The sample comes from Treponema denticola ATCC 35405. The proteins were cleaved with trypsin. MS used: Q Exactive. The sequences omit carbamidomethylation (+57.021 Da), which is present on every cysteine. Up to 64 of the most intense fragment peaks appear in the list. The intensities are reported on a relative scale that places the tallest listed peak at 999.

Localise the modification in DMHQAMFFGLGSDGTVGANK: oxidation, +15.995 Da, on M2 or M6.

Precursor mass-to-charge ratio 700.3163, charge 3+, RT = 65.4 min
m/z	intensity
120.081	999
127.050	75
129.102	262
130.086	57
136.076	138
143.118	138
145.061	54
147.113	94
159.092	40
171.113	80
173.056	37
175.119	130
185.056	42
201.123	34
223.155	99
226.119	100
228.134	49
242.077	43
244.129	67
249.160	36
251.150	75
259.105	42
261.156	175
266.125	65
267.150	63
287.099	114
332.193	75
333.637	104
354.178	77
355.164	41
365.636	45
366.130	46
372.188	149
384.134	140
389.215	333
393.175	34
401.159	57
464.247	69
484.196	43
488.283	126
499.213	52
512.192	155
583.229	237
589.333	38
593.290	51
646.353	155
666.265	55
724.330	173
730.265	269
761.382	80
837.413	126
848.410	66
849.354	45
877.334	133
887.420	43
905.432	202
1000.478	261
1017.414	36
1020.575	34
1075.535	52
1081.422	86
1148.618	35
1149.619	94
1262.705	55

Judged by b3 at 384.134, b4 at 512.192 and b5 at 583.229, the fit is to M6 and not to M2. site: M6 | peptide: DMHQAM[Oxidation]FFGLGSDGTVGANK.

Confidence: 0.99
Interpreted peaks: 120.08 imm F, 127.05 int GS-H2O, 129.10 y1-H2O, 130.09 y1-NH3, 143.12 int GL-CO, 145.06 int GS, 147.11 y1, 171.11 int GL, 173.06 int DG, 201.12 int TV, 228.13 int GLG, 244.13 y2-NH3, 261.16 y2, 266.13 int HQ, 332.19 y3, 365.64 b6 2+, 372.19 y4-NH3, 384.13 b3, 389.22 y4, 484.20 a4, 488.28 y5, 512.19 b4, 583.23 b5, 589.33 y6, 646.35 y7, 666.27 b6-CH4SO, 730.27 b6, 761.38 y8, 848.41 y9, 877.33 b7, 887.42 y10-H2O, 905.43 y10, 1075.54 y12, 1081.42 b9